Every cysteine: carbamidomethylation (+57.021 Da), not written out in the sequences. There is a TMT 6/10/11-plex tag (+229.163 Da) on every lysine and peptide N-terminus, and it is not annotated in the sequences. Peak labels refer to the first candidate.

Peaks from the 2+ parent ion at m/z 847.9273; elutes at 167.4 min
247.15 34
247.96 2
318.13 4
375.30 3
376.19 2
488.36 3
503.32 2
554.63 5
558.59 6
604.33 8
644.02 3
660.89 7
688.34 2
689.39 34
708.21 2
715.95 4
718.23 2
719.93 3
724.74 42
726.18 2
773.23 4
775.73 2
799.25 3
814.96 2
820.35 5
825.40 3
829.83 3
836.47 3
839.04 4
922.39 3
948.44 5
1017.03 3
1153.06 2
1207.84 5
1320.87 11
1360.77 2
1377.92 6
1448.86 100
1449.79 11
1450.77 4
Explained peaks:
y2+ 247.15
y3+ 318.13
y4+ 375.30
y5+ 488.36
b3+ 503.32
b5-H2O+ 689.39
b6+ 820.35
precursor-H2O++ 839.04
b7+ 948.44
b9+ 1207.84
b10+ 1320.87
b11-NH3+ 1360.77
b11+ 1377.92
b12+ 1448.86
b12+ iso1 1449.79
Call: DGTGFLQCVLGAPM - high, 99%
Molecular formula: C71[13C]4H120N17[15N]O22S2; Monoisotopic mass: 1693.8371 Da; Error: +1.8 ppm; Backbone bonds with an ion: 7 of 13; Neutral mass: 1693.840 Da; Specificity: one end was not made by the enzyme; Stretches of unproven order: D1-T3, G4-L6, C8-V9, P13-M14

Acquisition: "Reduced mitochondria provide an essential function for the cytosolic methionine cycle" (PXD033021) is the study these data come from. Source organism: Paratrimastix pyriformis. Sample details: material: cells; tmt channels: differential centrifugation subcellular fractions (LOPIT). Digestion enzyme: trypsin. Precursors were fragmented using CID; instrument: Orbitrap Fusion. Expect fragment mass errors of up to 0.5 m/z.